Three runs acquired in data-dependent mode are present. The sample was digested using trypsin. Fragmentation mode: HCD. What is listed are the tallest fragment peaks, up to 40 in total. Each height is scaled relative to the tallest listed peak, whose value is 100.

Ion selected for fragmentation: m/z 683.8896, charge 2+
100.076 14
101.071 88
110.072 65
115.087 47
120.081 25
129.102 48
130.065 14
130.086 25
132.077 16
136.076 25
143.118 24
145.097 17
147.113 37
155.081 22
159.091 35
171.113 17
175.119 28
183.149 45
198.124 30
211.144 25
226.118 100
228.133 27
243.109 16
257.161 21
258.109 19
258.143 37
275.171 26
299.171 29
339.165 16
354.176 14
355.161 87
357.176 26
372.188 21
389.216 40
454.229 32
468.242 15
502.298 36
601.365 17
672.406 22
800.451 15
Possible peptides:
- LPQEVQAVLNQK [99%]
Mods: none
Precursor error: +2.2 ppm
Matched intensity: 55%
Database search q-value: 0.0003
Residues whose order the peaks leave open: L1-P2, Q3-E4, V5-Q6
Matched peaks:
101.071	imm Q
129.102	y1-H2O
130.086	y1-NH3
147.113	y1
183.149	a2
211.144	b2
257.161	y2-H2O
258.143	y2-NH3
275.171	y2
299.171	int VQA
339.165	int QEV-H2O
355.161	int PQE
357.176	int QEV
372.188	y3-NH3
389.216	y3
454.229	int PQEV
468.242	b4
502.298	y4
601.365	y5
672.406	y6